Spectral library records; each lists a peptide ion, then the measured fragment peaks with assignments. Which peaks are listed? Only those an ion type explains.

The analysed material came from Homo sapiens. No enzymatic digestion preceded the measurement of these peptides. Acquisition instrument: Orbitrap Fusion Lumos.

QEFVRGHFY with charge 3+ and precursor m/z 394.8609
[
- 110.071, 12 imm(H)
- 120.081, 100 imm(F)
- 136.076, 33 imm(Y)
- 182.081, 15 y1
- 329.148, 15 y2
- 450.256, 12 internal VRGH
- 700.338, 8 b6-NH3
- 778.394, 16 y6
- 836.411, 48 b7-H2O
- 837.400, 24 b7-NH3
- 925.464, 16 y7
- 1001.480, 13 b8
- 1036.496, 8 y8-H2O
]
Estimated confidence: firm

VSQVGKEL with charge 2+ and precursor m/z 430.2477
[
- 101.071, 24 imm(Q)
- 132.102, 12 y1
- 159.113, 40 a2
- 169.097, 7 b2-H2O
- 186.124, 54 internal GK
- 187.108, 28 b2
- 216.098, 37 internal SQ
- 243.134, 24 y2-H2O
- 261.144, 6 y2
- 285.192, 24 internal VGK
- 297.155, 33 b3-H2O
- 315.166, 43 b3
- 389.239, 22 y3
- 396.223, 16 b4-H2O
- 414.234, 39 b4
- 428.250, 9 y4-H2O
- 446.260, 92 y4
- 527.319, 9 y5-H2O
- 545.329, 83 y5
- 655.377, 90 y6-H2O
- 656.362, 57 y6-NH3
- 673.388, 22 y6
- 728.393, 11 b7
- 742.410, 16 y7-H2O
- 760.420, 100 y7
]
Estimated confidence: firm

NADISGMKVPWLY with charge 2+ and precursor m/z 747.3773
[
- 136.076, 13 imm(Y)
- 158.092, 29 a2
- 169.061, 13 b2-NH3
- 182.081, 22 y1
- 186.087, 91 b2
- 201.123, 8 internal IS
- 256.144, 12 internal PW-CO
- 284.139, 46 internal PW
- 295.164, 25 y2
- 301.113, 61 b3
- 386.203, 11 a4
- 397.222, 25 internal PWL
- 404.194, 11 internal SGMK
- 414.197, 13 b4
- 501.230, 9 b5
- 578.296, 63 y4
- 677.365, 10 y5
- 689.291, 13 b7
- 805.462, 12 y6
- 898.444, 12 b9-H2O
- 916.455, 100 b9
- 993.526, 22 y8
- 1013.506, 16 b10
- 1080.550, 76 y9
- 1193.642, 13 y10
- 1199.583, 76 b11
- 1308.667, 12 y11
- 1312.668, 25 b12
]
Estimated confidence: firm